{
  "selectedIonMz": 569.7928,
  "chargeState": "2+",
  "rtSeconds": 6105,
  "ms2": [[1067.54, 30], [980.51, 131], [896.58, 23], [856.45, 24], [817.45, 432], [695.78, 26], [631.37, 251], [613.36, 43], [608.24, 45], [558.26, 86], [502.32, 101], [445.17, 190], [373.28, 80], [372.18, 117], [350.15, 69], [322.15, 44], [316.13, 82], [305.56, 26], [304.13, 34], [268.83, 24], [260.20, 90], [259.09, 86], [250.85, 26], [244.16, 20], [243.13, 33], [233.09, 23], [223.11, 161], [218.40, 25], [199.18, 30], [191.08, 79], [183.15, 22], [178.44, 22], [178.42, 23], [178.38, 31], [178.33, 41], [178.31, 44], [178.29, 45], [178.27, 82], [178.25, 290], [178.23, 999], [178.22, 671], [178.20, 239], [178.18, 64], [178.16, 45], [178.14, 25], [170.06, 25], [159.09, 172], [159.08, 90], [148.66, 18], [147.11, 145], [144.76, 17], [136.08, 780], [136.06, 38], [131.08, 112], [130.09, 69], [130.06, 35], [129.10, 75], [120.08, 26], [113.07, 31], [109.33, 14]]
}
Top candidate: ASYWEELLK
Confidence in the match: high
Mods: none
Molecular formula: C54H79N11O16
Calculated mass: 1137.5706 Da
Explained intensity: 46%
Observed mass: 1137.571 Da
Fragment matches:
y1	147.11
y2	260.20
y3	373.28
y4	502.32
y5	631.37
y6	817.45
y7	980.51
y8	1067.54
b2	159.08
y1-H2O	129.10
y1-NH3	130.09
y5-H2O	613.36
b3-H2O	304.13
a2	131.08
int(EEL)	372.18
int(WEE)	445.17
int(WEEL)	558.26
int(YWEE)	608.24
immonium Y	136.08
immonium W	159.09

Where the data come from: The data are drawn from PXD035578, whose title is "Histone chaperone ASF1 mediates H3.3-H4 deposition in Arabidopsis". Organism(s): Arabidopsis thaliana. For digestion, trypsin was used. The fragments were produced by HCD.